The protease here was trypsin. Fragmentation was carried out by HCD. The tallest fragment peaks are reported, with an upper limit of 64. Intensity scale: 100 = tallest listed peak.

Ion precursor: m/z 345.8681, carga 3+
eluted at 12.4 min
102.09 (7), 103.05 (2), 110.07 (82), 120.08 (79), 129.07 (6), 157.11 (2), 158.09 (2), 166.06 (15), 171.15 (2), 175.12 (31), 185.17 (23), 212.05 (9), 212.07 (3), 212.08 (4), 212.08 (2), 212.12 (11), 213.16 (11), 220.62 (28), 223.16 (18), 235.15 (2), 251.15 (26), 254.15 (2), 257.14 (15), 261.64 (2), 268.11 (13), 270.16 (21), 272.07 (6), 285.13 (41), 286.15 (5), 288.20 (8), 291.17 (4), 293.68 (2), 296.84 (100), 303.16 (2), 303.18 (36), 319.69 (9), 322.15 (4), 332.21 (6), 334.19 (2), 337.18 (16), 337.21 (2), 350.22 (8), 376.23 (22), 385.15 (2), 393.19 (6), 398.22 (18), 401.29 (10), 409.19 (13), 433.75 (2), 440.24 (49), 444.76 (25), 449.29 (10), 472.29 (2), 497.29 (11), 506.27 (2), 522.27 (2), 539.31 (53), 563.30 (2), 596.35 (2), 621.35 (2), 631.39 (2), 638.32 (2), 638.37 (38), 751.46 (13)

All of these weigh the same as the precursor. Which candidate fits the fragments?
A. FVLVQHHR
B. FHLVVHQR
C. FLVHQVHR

Selected: B, FHLVVHQR. Ion matches (b and y): 2 for A, 15 for B and 5 for C.

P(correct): 99%
Explained peaks: 175.12 y1 | 303.18 y2 | 440.24 y3 | 220.62 y3++ | 539.31 y4 | 270.16 y4++ | 638.37 y5 | 319.69 y5++ | 751.46 y6 | 376.23 y6++ | 444.76 y7++ | 296.84 y7+++ | 285.13 b2 | 398.22 b3 | 497.29 b4 | 596.35 b5 | 157.11 y1-H2O | 158.09 y1-NH3 | 286.15 y2-NH3 | 522.27 y4-NH3 | 261.64 y4-NH3++ | 621.35 y5-NH3 | 257.14 a2 | 185.17 int. LV-CO | 213.16 int. LV | 223.16 int. HL-CO | 251.15 int. HL | 350.22 int. HLV | 449.29 int. HLVV | 110.07 Imm-H | 120.08 Imm-F